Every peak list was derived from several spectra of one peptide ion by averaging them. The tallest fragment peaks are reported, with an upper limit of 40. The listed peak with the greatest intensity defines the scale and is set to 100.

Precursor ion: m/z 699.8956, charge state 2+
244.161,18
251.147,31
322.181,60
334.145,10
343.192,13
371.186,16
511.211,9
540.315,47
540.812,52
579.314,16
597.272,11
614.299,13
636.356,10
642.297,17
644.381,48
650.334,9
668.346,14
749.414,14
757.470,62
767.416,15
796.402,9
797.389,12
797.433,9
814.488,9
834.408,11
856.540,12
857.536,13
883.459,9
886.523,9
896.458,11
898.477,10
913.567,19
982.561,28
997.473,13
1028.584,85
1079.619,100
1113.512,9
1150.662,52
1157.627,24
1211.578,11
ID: AGLEN(+0.98)GVLTVTVPK
Estimated confidence: very high
Modified residues: deamidation on N5
Molecular formula: C62H107N15O21
Theoretical neutral mass: 1397.7766 Da
What each peak is: 244.161 [y2 +PK], 644.381 [y6], 757.470 [y7 +L], 856.540 [y8 +V], 913.567 [y9 +G], 1028.584 [y10 +N(+0.98)], 1157.627 [y11 +E], 579.314 [y11++], 371.186 [b4], 642.297 [b7 +N(+0.98)GV], 343.192 [a4], 614.299 [a7], 857.536 [y8 isotope]

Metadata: Organism: Zea mays. Fragment ions were generated by CID.